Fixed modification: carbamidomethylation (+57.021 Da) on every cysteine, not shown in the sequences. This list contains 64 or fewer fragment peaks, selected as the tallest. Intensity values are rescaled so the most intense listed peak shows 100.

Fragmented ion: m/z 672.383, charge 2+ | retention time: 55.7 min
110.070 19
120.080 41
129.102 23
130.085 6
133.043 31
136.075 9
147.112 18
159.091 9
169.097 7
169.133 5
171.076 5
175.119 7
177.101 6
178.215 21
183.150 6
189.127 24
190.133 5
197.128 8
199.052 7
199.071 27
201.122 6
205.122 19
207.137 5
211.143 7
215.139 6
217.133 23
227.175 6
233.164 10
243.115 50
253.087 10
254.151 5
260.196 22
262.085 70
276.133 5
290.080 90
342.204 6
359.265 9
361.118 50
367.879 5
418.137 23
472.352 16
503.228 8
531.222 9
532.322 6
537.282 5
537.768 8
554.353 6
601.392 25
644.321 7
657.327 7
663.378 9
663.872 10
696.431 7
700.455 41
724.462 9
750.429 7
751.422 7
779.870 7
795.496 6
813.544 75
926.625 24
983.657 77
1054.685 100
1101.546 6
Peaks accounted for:
mz,ion
129.102,y(1)-H2O
130.085,y(1)-NH3
133.043,a(1)
147.112,y(1)
227.175,internal-LL
260.196,y(2)
262.085,a(2)
290.080,b(2)
342.204,internal-LVE
359.265,y(3)
361.118,b(3)
418.137,b(4)
472.352,y(4)
503.228,a(5)
531.222,b(5)
601.392,y(5)
663.378,precursor-H2O++
663.872,precursor-NH3++
700.455,y(6)
813.544,y(7)
926.625,y(8)
983.657,y(9)
1054.685,y(10)
Possible identities:
1) CEAGLLVELVLK | almost certain, 99%
Formula: C60H106N14O18S | Monoisotopic mass: 1342.7530 Da | Matched intensity: 63% | Observed mass: 1342.751 Da | Residues the ladder does not order: C1-E2

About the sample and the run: Sample details: run type: standard; material: synthetic tryptic peptide pool. For these measurements the instrument was Orbitrap Fusion ETD and fragmentation was done by HCD. Origin: chemical peptide synthesis.